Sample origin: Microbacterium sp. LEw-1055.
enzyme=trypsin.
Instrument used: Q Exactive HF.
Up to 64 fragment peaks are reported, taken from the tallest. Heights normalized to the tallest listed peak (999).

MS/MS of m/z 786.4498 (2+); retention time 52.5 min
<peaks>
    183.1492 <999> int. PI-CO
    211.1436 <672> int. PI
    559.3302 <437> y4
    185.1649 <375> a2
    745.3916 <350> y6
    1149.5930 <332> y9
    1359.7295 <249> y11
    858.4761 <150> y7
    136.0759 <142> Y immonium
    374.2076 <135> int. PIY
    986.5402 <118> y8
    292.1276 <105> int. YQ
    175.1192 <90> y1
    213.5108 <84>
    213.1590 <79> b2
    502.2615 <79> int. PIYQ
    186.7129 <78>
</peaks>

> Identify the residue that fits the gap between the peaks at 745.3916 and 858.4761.
The two peaks differ by 113.0845; this matches leucine or isoleucine (L/I), residue mass 113.0841.

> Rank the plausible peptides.
* LVPIYQIADKQQR (99%)

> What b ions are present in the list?
b2.

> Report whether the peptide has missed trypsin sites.
n = 1; after K10.

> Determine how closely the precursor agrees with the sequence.
That is an error of +1.2 ppm, since the calculated m/z is 786.4488.

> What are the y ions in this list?
y1, y4, y6, y7, y8, y9 and y11.